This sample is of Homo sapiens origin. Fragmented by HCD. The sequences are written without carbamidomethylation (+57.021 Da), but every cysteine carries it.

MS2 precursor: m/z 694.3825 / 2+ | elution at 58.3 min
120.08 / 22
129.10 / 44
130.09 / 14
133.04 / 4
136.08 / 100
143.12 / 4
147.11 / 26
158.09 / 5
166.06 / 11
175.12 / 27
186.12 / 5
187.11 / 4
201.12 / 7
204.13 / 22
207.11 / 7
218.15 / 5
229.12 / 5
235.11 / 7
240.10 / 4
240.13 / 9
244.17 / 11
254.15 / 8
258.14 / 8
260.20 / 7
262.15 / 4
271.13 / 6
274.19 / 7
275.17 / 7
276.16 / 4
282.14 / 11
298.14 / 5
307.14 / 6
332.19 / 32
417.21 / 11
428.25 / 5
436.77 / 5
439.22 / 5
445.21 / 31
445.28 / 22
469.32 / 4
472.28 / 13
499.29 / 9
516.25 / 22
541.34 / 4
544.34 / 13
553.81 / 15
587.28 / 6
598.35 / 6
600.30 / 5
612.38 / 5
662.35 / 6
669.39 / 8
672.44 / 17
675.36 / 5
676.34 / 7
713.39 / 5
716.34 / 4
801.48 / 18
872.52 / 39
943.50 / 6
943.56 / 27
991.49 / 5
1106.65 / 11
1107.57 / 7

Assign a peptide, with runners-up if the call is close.
(pyro)-QAVYAAEKVIGAGK
Est. probability: 99%
Lower-ranked matches: none in contention

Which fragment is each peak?
y1-H2O	129.10
y1-NH3	130.09
immonium Y	136.08
y1	147.11
y2-H2O	186.12
y2-NH3	187.11
y2	204.13
internal YA-CO	207.11
internal YA	235.11
a3	254.15
y3-NH3	258.14
y3	275.17
b3	282.14
y4	332.19
a4	417.21
y5-NH3	428.25
y9++	436.77
b4	445.21
y5	445.28
y10++	472.28
b5	516.25
y6	544.34
y11++	553.81
b6	587.28
y7	672.44
y8	801.48
y9	872.52
b9	943.50
y10	943.56

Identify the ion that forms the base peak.
m/z 136.08 is immonium Y: the immonium ion of tyrosine.

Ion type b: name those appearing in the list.
b3, b4, b5, b6 and b9.

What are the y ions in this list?
y1, y2, y3, y4, y5, y6, y7, y8, y9, y10 and y11.